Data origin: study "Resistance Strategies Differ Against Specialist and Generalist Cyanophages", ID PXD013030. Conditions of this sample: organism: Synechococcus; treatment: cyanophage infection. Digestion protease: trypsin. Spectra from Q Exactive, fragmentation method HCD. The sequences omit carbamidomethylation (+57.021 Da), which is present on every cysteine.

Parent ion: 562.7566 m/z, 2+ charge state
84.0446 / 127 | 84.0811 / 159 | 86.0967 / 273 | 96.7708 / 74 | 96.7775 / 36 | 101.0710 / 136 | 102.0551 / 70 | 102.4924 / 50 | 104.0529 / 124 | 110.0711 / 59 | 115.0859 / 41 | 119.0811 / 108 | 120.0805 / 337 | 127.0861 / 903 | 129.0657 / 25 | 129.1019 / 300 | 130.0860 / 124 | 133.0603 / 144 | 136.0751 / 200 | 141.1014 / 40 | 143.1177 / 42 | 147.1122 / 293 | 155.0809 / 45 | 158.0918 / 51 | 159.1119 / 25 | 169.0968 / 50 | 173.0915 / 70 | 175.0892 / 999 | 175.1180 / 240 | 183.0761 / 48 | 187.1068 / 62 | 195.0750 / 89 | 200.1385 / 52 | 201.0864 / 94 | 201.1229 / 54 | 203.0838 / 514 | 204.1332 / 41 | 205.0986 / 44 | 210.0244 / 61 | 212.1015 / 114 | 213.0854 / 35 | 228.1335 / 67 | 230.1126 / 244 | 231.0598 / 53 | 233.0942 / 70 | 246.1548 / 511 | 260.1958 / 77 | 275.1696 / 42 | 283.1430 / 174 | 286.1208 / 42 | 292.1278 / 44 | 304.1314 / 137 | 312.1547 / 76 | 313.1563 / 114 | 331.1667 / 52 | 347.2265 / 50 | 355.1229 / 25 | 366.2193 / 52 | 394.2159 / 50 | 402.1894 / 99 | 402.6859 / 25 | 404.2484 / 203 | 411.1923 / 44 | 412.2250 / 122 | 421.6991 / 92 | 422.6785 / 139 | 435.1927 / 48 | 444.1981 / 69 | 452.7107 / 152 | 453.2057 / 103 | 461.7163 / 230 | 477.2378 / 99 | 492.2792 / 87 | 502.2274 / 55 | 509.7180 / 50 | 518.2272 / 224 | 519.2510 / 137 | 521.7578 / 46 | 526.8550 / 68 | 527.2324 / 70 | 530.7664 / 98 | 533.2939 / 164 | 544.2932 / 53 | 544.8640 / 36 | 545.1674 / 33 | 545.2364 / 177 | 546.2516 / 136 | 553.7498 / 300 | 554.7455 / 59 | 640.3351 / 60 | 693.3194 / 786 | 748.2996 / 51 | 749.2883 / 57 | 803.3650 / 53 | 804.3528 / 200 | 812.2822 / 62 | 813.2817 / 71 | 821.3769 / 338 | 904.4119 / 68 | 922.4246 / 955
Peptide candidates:
1. AMTQCEGSLK (confidence 99%)
PTMs: only the fixed ones
Molecular formula: C44H77N13O17S2
Calculated mass: 1123.5002 Da
Mass error: -1.4 ppm
Observed mass: 1123.499 Da
Explained peaks: Imm-E-H2O (84.0446), Imm-K-NH3 (84.0811), Imm-L/I (86.0967), Imm-Q (101.0710), Imm-E (102.0551), Imm-M (104.0529), y1-H2O (129.1019), y1-NH3 (130.0860), y1 (147.1122), a2 (175.0892), SL internal (201.1229), b2 (203.0838), MT-CO internal (205.0986), TQ-H2O internal (212.1015), TQ internal (230.1126), MT internal (233.0942), y2 (260.1958), b3-H2O (286.1208), b3 (304.1314), y3 (347.2265), y7-H2O²⁺ (402.1894), y4 (404.2484), y7²⁺ (411.1923), y8-H2O²⁺ (452.7107), y8-NH3²⁺ (453.2057), y8²⁺ (461.7163), y9-H2O²⁺ (518.2272), y9²⁺ (527.2324), y5 (533.2939), parent-H2O²⁺ (553.7498), y6 (693.3194), y7-H2O (803.3650), y7-NH3 (804.3528), y7 (821.3769), y8-H2O (904.4119), y8 (922.4246)